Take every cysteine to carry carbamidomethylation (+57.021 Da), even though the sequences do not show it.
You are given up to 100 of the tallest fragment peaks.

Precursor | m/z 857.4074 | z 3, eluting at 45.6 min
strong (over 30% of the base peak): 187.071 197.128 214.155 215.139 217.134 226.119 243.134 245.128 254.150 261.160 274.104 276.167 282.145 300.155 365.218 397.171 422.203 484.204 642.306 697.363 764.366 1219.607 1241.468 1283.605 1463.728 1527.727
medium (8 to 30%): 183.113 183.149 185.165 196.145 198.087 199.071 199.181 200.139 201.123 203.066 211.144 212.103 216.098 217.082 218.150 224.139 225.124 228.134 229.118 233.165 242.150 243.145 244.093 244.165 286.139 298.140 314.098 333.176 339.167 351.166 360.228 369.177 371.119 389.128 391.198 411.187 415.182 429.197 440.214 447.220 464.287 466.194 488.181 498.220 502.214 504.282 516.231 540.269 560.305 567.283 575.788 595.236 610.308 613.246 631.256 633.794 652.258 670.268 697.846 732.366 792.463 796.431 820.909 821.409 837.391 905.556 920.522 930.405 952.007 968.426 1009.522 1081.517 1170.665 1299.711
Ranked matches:
1) EGLDSEGIEIPFPQM[+15.9949]DVHLNKAD | very strong, 99%
Formula: C111H172N28O40S
Calculated monoisotopic mass: 2569.2006 Da
Precursor mass error: -0.1 ppm
Cleavages seen: 13 of 22
Source protein: Small-conductance mechanosensitive channel (mscS, B6EKX8)
Residues: 264-286
Residues whose order the peaks leave open: E1-G2, G7-E9, P11-F12, P13-D16, K21-D23
What each peak is:
b2+	187.07
internal SEG	274.10
b3-H2O+	282.15
internal GLD	286.14
b3+	300.16
y3+	333.18
internal DSEG	389.13
b4-H2O+	397.17
b4+	415.18
internal EGIE	429.20
y4+	447.22
b5-H2O+	484.20
internal PQM[+15.9949]D	488.18
b5+	502.21
y5+	560.31
y11-CH4SO++	610.31
b6-H2O+	613.25
b6+	631.26
y11-NH3++	633.79
y11++	642.31
b7-H2O+	670.27
y6+	697.36
y13-CH4SO++	732.37
y13++	764.37
y7+	796.43
y14++	820.91
y14++ iso1	821.41
b9+	930.41
y11-CH4SO+	1219.61
y11+	1283.61
y13-CH4SO+	1463.73
y13+	1527.73

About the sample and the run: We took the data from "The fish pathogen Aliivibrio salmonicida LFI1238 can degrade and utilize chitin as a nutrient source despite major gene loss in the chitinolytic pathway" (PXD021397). The sample under study is from Aliivibrio salmonicida LFI1238. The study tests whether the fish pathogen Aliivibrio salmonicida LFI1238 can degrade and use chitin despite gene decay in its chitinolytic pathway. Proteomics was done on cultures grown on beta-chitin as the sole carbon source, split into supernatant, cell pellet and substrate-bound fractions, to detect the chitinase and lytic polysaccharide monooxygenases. Experimental condition: strain: LFI1238; medium: minimal medium with 1% beta-chitin as sole carbon source; time: mid-exponential phase. Cleavage enzyme: trypsin. Data were collected with HCD fragmentation on Q Exactive.